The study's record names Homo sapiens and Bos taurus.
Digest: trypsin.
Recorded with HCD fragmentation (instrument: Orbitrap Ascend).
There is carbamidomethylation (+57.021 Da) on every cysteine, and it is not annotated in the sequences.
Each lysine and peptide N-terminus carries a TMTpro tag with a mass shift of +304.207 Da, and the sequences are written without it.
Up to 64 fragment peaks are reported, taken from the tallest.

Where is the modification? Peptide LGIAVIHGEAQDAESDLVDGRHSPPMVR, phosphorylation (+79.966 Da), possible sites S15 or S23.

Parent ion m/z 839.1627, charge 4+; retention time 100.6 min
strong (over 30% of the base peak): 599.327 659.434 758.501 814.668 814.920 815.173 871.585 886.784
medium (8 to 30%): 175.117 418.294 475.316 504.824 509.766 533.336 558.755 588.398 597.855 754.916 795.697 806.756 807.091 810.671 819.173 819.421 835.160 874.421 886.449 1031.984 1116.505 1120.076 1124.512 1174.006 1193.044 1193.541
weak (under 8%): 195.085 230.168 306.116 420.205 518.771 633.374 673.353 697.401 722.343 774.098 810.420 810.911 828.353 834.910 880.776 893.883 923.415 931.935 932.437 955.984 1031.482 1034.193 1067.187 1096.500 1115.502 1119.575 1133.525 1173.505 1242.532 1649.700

For y9^2 at 558.755, y12^2 at 722.343 and y9 at 1116.505, S23 gives a match and placement on S15 gives none. Modification site S23, peptide LGIAVIHGEAQDAESDLVDGRHS[Phospho]PPMVR.

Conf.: almost certain, 99%
Marked peaks: y1 (175.117); HG internal (195.085); b1 (418.294); b2 (475.316); b7^2 (504.824); y9-H3PO4^2 (509.766); b8^2 (533.336); y9^2 (558.755); b3 (588.398); b9^2 (597.855); y5 (599.327); b10^2 (633.374); b4 (659.434); y12-H3PO4^2 (673.353); b11^2 (697.401); y12^2 (722.343); b12^2 (754.916); b5 (758.501); parent-H3PO4^4 (814.668); parent-H3PO4^4 isotope (814.920); parent-H3PO4^4 2nd isotope (815.173); y22^3 (828.353); parent-NH3^4 (834.910); parent-NH3^4 isotope (835.160); b6 (871.585); y16-H3PO4^2 (874.421); y16^2 (923.415); y17-H3PO4^2 (931.935); y17-H3PO4^2 isotope (932.437); b16^2 (955.984); y19-H3PO4^2 (1031.482); y19-H3PO4^2 isotope (1031.984); y9 (1116.505); b19^2 (1119.575); b19^2 isotope (1120.076); y21-H3PO4^2 (1124.512); y21^2 (1173.505); y21^2 isotope (1174.006); y22-H3PO4^2 (1193.044); y22-H3PO4^2 isotope (1193.541)